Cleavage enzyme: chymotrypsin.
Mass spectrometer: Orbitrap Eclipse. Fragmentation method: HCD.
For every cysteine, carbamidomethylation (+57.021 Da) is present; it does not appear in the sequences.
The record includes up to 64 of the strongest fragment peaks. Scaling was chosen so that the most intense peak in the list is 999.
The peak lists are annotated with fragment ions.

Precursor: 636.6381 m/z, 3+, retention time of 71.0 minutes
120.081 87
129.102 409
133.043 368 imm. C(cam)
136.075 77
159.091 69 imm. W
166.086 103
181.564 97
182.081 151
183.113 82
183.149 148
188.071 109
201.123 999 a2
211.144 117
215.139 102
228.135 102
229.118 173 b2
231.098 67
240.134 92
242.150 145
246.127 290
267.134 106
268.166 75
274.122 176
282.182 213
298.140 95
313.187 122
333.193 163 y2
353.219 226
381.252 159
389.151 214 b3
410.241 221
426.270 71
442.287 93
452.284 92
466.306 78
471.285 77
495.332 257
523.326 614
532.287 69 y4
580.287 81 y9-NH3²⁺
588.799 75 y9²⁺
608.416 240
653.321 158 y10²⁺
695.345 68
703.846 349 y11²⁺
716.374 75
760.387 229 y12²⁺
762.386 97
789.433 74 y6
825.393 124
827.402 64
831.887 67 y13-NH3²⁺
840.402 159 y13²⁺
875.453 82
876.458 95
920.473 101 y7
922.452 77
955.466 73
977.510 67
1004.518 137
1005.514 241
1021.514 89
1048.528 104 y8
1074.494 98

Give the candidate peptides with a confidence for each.
DLCLTEQQMKEAQKW - 0.99

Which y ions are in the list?
y2, y4, y6, y7, y8, y9, y10, y11, y12 and y13.